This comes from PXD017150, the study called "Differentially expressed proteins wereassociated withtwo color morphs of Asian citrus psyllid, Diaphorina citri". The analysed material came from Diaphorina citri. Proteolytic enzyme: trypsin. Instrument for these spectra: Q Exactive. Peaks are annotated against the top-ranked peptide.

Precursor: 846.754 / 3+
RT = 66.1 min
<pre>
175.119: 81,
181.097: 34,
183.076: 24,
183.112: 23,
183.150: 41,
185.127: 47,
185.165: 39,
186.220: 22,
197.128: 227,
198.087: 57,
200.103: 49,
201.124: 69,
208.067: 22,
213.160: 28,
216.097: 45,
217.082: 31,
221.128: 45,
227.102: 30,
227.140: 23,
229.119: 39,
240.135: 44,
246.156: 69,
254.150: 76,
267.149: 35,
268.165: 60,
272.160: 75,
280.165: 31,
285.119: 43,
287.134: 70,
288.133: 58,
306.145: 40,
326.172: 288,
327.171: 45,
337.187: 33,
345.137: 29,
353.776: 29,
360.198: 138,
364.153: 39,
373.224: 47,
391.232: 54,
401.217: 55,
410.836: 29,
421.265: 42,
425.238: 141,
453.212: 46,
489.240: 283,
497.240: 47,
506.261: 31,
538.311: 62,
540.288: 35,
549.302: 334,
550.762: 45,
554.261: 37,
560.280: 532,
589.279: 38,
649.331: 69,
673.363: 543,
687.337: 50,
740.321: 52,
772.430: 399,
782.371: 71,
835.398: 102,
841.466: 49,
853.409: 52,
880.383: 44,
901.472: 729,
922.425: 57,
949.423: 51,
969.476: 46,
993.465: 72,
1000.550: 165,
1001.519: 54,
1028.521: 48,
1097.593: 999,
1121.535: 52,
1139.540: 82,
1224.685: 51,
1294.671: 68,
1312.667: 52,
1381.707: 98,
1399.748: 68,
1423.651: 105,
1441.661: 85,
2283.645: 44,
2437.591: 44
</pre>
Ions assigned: 175.119: y1 +R; 246.156: y2 +A; 360.198: y3 +N; 489.240: y4 +E; 560.280: y5 +A; 673.363: y6 +L; 337.187: y6^2; 772.430: y7 +V; 901.472: y8 +E; 1000.550: y9 +V; 1097.593: y10 +P; 549.302: y10^2; 272.160: b3 +IGT; 782.371: b7; 853.409: b8 +A; 1139.540: b11 +SAQ; 1441.661: b15; 540.288: y10-H2O^2; 1294.671: y13-H2O; 1381.707: y14-H2O; 254.150: b3-H2O; 401.217: b4-H2O; 649.331: b6-H2O; 835.398: b8-H2O; 922.425: b9-H2O; 993.465: b10-H2O; 1121.535: b11-H2O; 1423.651: b15-H2O; 185.127: internal LA; 185.165: internal VL-CO; 197.128: internal PV; 198.087: internal QS-H2O; 200.103: internal AQ; 201.124: internal VE-CO; 213.160: internal VL; 216.097: internal QS; 217.082: internal TD; 229.119: internal VE; 287.134: internal SAQ; 288.133: internal GTF-H2O; 306.145: internal GTF; 326.172: internal PVE; 345.137: internal DASA; 425.238: internal PVEV; 453.212: internal GTFF; 497.240: internal TFFT
Shortlist:
1. IGTFFTDASAQSGGTPVEVLAENAR - 0.99
Cleavages seen: 14 of 24
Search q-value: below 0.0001
Protein match: Delta-1-pyrroline-5-carboxylate synthase (LOC103511889, A0A3Q0J2Y8)
Protein positions: 402-426
Taxon: Diaphorina citri
Neutral mass: 2537.240 Da